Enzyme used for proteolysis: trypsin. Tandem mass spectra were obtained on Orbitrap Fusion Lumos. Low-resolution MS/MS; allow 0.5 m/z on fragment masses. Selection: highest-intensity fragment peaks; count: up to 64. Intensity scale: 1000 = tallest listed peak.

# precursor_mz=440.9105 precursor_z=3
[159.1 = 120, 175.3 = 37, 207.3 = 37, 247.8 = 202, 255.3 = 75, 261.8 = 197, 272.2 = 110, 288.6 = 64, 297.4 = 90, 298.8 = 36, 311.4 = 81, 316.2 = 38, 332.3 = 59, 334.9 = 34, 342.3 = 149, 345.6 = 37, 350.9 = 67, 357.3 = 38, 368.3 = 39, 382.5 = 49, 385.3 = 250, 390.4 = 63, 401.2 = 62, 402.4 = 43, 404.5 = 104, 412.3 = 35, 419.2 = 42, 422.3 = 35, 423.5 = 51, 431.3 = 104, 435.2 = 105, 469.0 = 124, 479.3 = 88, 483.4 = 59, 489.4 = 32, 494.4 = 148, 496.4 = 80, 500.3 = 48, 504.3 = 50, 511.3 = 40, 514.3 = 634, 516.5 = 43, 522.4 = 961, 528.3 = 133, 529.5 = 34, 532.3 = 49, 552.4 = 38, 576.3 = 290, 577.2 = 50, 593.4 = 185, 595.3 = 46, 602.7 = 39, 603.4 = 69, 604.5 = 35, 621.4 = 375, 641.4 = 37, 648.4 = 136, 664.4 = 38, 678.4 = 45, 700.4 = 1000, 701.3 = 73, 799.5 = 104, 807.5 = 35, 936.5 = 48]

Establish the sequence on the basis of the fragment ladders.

Neutral precursor mass: 1319.710 Da, from m/z 440.9105 at charge 3+.

The y-ion series, read from the C-terminus, with a start of 19.018 (water plus a proton):
y1 175.3: +156.3 = R
y2 272.2: +96.9 = P
y3 385.3: +113.1 = L/I
y4 514.3: +129.0 = E
y5 700.4: +186.1 = W
y6 799.5: +99.1 = V
Last y ion to whole peptide (MH+): 521.2 = a gap, not read here

b ladder (N-terminus first), start = proton (1.007):
b(n) 522.4: +521.4 = a gap, not read here
b(n) 621.4: +99.0 = V
b(n) 807.5: +186.1 = W

So far the sequence reads {521.4}VWELPR, with masses in place of the unread parts. L = Leu or Ile.

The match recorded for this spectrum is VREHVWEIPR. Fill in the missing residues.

The gap of 521.4 is VREH, calculated 521.271.
Calculated mass 1319.710 Da; observed 1319.710 Da.

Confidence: almost certain
Fragment assignments:
175.3  y1 +R
272.2  y2 +P
385.3  y3 +I
514.3  y4 +E
700.4  y5 +W
799.5  y6 +V
522.4  b4
261.8  b4²⁺
621.4  b5 +V
311.4  b5²⁺
807.5  b6 +W
404.5  b6²⁺
496.4  y4-H2O
504.3  b4-H2O
603.4  b5-H2O
357.3  a3
494.4  a4
469.0  y7²⁺ or b7²⁺
435.2  prec-H2O³⁺
159.1  imm W
604.5  b5-H2O M+1
701.3  y5 M+1